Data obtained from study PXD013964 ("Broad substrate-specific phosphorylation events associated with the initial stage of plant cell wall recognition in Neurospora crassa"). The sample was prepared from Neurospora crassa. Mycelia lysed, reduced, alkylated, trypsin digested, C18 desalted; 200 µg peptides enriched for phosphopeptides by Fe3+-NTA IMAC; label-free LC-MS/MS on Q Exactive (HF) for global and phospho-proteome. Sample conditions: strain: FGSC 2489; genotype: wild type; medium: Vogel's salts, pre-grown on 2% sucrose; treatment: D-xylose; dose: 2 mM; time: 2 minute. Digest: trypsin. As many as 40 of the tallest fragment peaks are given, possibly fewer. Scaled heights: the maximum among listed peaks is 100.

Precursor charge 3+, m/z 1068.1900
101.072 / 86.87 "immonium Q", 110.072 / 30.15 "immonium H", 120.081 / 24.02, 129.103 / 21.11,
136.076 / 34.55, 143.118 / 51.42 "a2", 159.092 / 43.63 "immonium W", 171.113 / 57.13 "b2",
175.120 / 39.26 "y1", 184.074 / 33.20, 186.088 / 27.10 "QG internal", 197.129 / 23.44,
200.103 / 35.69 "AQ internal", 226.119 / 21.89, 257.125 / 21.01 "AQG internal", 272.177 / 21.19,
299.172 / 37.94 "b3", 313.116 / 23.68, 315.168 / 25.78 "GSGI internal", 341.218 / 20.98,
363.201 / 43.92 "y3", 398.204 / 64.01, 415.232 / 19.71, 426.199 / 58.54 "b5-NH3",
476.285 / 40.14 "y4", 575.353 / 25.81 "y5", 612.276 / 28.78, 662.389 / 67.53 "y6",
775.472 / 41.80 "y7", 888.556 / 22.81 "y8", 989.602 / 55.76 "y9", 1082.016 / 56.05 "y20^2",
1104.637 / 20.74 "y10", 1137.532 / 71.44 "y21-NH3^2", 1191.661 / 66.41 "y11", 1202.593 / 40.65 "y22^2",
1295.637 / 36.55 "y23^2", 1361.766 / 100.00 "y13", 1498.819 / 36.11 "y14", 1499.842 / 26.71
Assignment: VAQGSGIWLQGC(cam)C(cam)EGTHGLSDTLLSVLSTR
Est. probability: 99%
Alternatives: none close
Molecular formula: C135H220N40O46S2; Error: -2.0 ppm; Matched intensity: 77%; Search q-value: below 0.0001; Source protein: L-ornithine N(5)-monooxygenase (NCU07117, V5IKK3); Organism: Neurospora crassa; Neutral mass: 3201.548 Da